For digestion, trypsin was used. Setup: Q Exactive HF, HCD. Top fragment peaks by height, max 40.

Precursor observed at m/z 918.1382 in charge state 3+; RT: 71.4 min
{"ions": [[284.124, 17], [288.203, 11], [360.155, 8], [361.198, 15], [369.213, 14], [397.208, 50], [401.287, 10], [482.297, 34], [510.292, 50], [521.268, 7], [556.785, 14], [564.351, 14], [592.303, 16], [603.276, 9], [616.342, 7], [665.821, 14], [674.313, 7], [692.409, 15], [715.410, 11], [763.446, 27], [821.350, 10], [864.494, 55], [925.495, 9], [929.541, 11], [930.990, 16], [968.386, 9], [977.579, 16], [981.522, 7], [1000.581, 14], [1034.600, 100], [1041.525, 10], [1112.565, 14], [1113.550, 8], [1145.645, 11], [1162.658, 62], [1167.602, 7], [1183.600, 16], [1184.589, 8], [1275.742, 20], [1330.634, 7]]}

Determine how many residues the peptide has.
Its length is 25 residues.

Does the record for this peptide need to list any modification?
Yes, this peptide carries oxidation on M13 and oxidation on M14.

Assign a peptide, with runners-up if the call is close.
LPDAIPFDTAAAM(+15.99)M(+15.99)LQGLTAQYLIR
Assignment confidence: almost certain

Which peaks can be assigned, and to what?
284.124: internal PDA
288.203: y2
360.155: internal PFD
369.213: a4
397.208: b4
401.287: y3
482.297: a5
510.292: b5
564.351: y4
603.276: internal PFDTAA
692.409: y5
763.446: y6
864.494: y7
977.579: y8
1034.600: y9
1041.525: b10
1112.565: b11
1113.550: y20-17(2+)
1162.658: y10
1183.600: b12
1275.742: y11
1330.634: b13